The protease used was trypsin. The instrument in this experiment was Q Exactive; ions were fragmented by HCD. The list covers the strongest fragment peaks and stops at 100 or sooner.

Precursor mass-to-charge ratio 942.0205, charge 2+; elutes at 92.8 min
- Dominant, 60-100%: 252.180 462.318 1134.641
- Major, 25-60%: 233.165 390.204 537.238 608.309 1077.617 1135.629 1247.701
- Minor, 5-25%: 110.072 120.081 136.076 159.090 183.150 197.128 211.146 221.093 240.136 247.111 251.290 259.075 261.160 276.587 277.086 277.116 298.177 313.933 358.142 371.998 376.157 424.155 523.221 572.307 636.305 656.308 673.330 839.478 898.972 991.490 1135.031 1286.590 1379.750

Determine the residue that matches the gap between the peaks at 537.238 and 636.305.
A residue mass of 99.068, that of valine (V), matches the observed gap of 99.067.

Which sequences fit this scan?
LFEM[Oxidation]VLGPAAYNVPLPK[Label:13C(6)15N(2)]
How sure: high
Alternative assignments: nothing close

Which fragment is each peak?
Imm-F: 120.081
Imm-Y: 136.076
internal-PL-CO: 183.150
internal-VP: 197.128
internal-PL: 211.146
a2: 233.165
internal-PAA: 240.136
internal-M[Oxidation]V: 247.111
y2: 252.180
internal-EM[Oxidation]-H2O: 259.075
b2: 261.160
internal-EM[Oxidation]: 277.086
internal-FE: 277.116
internal-EM[Oxidation]V-H2O: 358.142
internal-EM[Oxidation]V: 376.157
b3: 390.204
internal-FEM[Oxidation]: 424.155
y4: 462.318
internal-FEM[Oxidation]V: 523.221
b4: 537.238
b5-CH4SO: 572.307
a5: 608.309
b5: 636.305
y10: 1077.617
y11: 1134.641

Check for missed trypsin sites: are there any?
None were missed.

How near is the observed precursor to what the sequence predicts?
That is an error of +5.9 ppm, since the calculated m/z is 942.0150.

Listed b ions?
b2, b3, b4 and b5.

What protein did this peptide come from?
MICOS complex subunit MIC60 (IMMT, Q16891), residues 85 to 101.